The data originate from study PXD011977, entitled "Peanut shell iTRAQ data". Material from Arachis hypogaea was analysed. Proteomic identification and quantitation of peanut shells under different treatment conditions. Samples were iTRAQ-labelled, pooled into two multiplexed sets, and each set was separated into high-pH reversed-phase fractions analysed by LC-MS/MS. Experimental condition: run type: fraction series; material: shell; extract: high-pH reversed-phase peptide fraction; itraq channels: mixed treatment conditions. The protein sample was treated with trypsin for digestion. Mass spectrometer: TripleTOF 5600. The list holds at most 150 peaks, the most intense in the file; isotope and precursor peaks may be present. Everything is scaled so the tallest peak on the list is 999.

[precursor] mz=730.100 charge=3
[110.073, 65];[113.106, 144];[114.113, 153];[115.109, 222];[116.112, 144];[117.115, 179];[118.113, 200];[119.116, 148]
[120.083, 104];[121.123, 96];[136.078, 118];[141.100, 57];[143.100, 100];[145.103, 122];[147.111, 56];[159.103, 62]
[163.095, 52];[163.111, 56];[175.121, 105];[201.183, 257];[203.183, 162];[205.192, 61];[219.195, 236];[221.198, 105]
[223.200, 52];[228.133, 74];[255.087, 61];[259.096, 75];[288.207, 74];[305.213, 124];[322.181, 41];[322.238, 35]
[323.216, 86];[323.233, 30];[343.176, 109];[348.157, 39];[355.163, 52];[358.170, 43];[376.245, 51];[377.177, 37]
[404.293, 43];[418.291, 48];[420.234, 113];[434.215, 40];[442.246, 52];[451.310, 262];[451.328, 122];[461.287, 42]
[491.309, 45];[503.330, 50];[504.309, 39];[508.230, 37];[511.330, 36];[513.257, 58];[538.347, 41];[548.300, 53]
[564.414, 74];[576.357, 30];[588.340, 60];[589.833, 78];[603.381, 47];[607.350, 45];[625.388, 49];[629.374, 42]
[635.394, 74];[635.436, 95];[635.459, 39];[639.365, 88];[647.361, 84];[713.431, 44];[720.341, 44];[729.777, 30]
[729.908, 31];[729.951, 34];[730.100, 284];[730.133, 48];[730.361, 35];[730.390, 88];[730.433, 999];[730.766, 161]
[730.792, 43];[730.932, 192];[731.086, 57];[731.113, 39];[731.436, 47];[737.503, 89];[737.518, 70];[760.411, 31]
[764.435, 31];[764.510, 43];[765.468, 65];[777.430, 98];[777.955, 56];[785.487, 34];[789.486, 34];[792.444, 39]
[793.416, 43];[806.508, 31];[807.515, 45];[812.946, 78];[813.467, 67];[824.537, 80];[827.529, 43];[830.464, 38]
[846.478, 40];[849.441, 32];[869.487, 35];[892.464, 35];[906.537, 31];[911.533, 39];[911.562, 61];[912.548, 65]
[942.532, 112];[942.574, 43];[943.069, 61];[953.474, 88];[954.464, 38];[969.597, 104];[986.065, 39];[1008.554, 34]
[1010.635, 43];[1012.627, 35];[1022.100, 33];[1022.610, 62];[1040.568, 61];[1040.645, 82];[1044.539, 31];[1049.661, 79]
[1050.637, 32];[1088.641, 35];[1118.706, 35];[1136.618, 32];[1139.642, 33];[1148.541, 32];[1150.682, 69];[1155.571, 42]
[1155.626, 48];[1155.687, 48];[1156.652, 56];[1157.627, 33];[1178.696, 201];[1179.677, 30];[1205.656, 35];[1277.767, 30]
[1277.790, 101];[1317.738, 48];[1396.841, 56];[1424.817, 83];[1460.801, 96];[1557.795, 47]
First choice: (itraq8)-K(itraq8)SPQEVFEALK(itraq8)
Match confidence: good
Elemental formula: C79[13C]21H166N23[15N]3O27
Cleavages seen: 9 of 10
Observed mass: 2187.278 Da
Peak annotations:
113.11  reporter ion
114.11  reporter ion
115.11  reporter ion
116.11  reporter ion
117.12  reporter ion
118.11  reporter ion
119.12  reporter ion
305.21  tag ion
451.31  y1
635.44  y3
737.52  b1
777.43  b8(2+)
807.52  b2-17
812.95  b9(2+)
824.54  b2
869.49  b10(2+)
911.56  y5
1010.64  y6
1049.66  b4
1139.64  y7
1178.70  b5
1277.79  b6
1396.84  a7
1424.82  b7